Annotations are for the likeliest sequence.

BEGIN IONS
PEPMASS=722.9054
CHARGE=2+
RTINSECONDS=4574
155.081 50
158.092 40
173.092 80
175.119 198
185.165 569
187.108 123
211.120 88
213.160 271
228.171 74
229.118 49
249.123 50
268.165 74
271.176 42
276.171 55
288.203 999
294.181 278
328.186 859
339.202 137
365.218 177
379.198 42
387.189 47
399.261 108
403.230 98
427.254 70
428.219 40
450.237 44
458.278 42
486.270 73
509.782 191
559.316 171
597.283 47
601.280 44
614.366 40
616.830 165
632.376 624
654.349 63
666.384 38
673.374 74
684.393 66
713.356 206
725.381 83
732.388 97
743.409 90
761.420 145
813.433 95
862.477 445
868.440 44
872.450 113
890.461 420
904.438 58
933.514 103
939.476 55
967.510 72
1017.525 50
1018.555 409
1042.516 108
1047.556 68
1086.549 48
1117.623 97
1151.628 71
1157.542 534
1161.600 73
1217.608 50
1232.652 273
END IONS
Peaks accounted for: {"y2 +FK": 294.181, "y3 +A": 365.218, "y6 +PGL": 632.376, "y7 +E": 761.420, "y8 +E": 890.461, "y9 +K": 1018.555, "y9++": 509.782, "y10 +V": 1117.623, "y10++": 559.316, "y11 +D": 1232.652, "y11++": 616.830, "y12++ +I": 673.374, "b2 +VI": 213.160, "b3 +D": 328.186, "b4 +V": 427.254, "b6 +KE": 684.393, "b7 +E": 813.433, "b9 +PG": 967.510, "b11 +LA": 1151.628, "y2-H2O": 276.171, "y7-H2O": 743.409, "y8-H2O": 872.450, "b6-H2O": 666.384, "a2": 185.165, "a4": 399.261, "int. PG": 155.081, "int. VK": 228.171, "int. ID": 229.118, "int. PGL": 268.165, "int. PGLA": 339.202, "int. KEE": 387.189, "int. PGLAF": 486.270}
Candidate: VIDVKEEPGLAFK (high, 99%)
Molecular formula: C67H109N15O20
Explained intensity: 59%
Backbone bonds with an ion: 10 of 12
Protein match: Protein HflC (hflC, Q5LTT2)
Position in protein: 39-51
Taxon: Ruegeria pomeroyi
Measured neutral mass: 1443.796 Da

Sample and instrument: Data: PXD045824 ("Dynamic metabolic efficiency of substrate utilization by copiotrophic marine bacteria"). Organisms in this study: Alteromonas macleodii and Ruegeria pomeroyi DSS-3. The sample: strain: DSS-3; material: cells; medium: glucose + acetate. Cleavage enzyme: trypsin. Mass spectrometer: Orbitrap Fusion.